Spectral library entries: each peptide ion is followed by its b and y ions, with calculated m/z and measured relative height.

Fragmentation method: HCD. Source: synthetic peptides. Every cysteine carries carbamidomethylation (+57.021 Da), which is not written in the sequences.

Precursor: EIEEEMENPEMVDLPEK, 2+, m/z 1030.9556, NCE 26
372.177 5 b3
373.208 79 y3
486.292 16 y4
501.219 7 b4
601.319 34 y5
630.262 17 b5
700.388 7 y6
716.328 5 y12 2+
761.302 15 b6
890.345 13 b7
1004.388 16 b8
1057.523 100 y9
1171.566 41 y10
1300.609 31 y11
1431.649 14 y12
1560.692 5 y13

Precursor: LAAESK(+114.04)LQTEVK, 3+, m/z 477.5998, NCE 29
147.113 50 y1
185.128 97 b2
246.181 56 y2
256.166 12 b3
375.224 14 y3
385.208 9 b4
472.240 7 b5
476.271 68 y4
478.264 6 b8 2+
480.280 13 y7 2+
523.796 70 y8 2+
588.317 17 y9 2+
593.309 4 b10 2+
604.330 74 y5
623.836 59 y10 2+
659.354 55 y11 2+
714.378 17 b6
717.414 100 y6
827.462 3 b7
959.552 16 y7
1046.584 44 y8
1175.627 5 y9

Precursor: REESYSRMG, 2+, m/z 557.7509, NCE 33
207.080 34 y2
363.181 16 y3
415.194 30 b3
454.715 100 b7 2+
502.226 22 b4
520.235 18 b8 2+
613.276 16 y5
665.289 40 b5
700.308 45 y6
752.321 28 b6
829.351 29 y7
958.393 68 y8

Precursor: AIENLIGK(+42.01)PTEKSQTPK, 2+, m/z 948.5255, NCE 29
185.128 16 b2
244.166 36 y2
314.171 5 b3
345.213 4 y3
428.214 31 b4
541.298 56 b5
560.304 11 y5
621.838 6 y11 2+
654.382 11 b6
678.380 5 y12 2+
688.399 5 y6
791.944 4 y14 2+
856.465 5 y15 2+
881.509 13 b8
918.489 5 y8
1015.542 100 y9
1185.647 12 y10
1242.669 80 y11
1355.753 28 y12

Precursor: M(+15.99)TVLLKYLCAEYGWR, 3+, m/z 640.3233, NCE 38
175.119 52 y1
249.090 66 b2
348.159 30 b3
361.198 9 y2
418.220 52 y3
433.246 12 b7 2+
461.243 7 b4
471.200 3 y7 2+
581.283 93 y4
673.322 25 y10 2+
710.326 49 y5
729.864 8 y11 2+
781.363 69 y6
786.406 3 y12 2+
941.393 100 y7
1054.477 80 y8
1217.541 93 y9
1345.636 28 y10
1458.720 8 y11

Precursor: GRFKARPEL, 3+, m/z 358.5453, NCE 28
132.102 21 y1
214.130 31 b2
245.150 3 b4 2+
280.669 8 b5 2+
358.197 8 y3
358.719 22 b6 2+
361.198 16 b3
407.246 12 b7 2+
471.767 100 b8 2+
489.293 10 b4
514.298 12 y4
560.330 2 b5
585.336 47 y5
713.430 2 y6

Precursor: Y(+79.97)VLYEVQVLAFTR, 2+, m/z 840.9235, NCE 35
175.119 19 y1
276.167 6 y2
343.105 100 b2
423.235 16 y3
456.189 24 b3
494.272 32 y4
607.356 43 y5
706.425 35 y6
834.483 70 y7
933.552 84 y8
1062.594 98 y9
1225.658 97 y10
1338.742 34 y11